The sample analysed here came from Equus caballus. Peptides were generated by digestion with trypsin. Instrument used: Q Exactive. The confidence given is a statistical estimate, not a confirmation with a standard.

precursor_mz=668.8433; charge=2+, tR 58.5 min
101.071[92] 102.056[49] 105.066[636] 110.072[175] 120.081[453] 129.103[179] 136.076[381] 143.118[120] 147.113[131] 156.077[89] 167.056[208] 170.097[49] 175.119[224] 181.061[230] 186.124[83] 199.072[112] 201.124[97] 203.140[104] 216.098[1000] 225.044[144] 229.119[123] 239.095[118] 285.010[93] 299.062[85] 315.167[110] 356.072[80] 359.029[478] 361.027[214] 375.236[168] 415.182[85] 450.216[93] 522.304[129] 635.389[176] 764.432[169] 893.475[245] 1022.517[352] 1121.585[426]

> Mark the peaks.
175.12	y1 +R
375.24	y3 +SL
522.30	y4 +F
635.39	y5 +L
764.43	y6 +E
893.48	y7 +E
1022.52	y8 +E
1121.59	y9 +V
216.10	b2 +SQ
315.17	b3 +V
199.07	b2-NH3
201.12	internal SL
229.12	internal VE
101.07	immonium Q
102.06	immonium E
120.08	immonium F

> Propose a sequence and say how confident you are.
{"SQVEEELFSLR": 0.99}